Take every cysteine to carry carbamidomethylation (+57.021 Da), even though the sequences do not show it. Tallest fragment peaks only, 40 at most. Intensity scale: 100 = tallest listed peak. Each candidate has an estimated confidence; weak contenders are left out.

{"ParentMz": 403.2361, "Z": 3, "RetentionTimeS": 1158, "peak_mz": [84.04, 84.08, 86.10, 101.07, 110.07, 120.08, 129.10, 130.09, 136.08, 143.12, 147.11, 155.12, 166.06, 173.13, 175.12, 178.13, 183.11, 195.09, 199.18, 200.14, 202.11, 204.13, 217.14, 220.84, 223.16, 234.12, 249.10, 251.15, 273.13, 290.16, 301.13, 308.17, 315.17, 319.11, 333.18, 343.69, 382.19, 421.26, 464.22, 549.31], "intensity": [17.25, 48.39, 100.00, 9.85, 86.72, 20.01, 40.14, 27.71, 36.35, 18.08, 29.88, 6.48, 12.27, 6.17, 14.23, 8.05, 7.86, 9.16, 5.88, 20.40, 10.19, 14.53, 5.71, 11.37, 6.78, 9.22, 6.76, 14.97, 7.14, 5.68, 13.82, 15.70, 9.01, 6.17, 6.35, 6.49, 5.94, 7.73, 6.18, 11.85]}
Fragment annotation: 84.04 Q-NH3 immonium; 84.08 K-NH3 immonium; 86.10 L/I immonium; 101.07 Q immonium; 110.07 H immonium; 129.10 y1-H2O; 130.09 y1-NH3; 136.08 Y immonium; 147.11 y1; 195.09 internal HG; 223.16 a2; 251.15 b2; 273.13 internal HY-CO; 290.16 b3-H2O; 301.13 internal HY; 308.17 b3; 421.26 b4
Likeliest peptide: LHGLLQHYVK
Chance of being right: 0.90
Modified residues: none
Observed mass: 1206.686 Da
Stretches of unproven order: L1-H2, L5-V9

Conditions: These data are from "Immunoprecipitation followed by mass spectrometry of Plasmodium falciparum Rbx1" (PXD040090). Species of origin: Plasmodium falciparum 3D7. Peptides were generated by digestion with trypsin. Fragmentation: HCD; instrument: Q Exactive HF.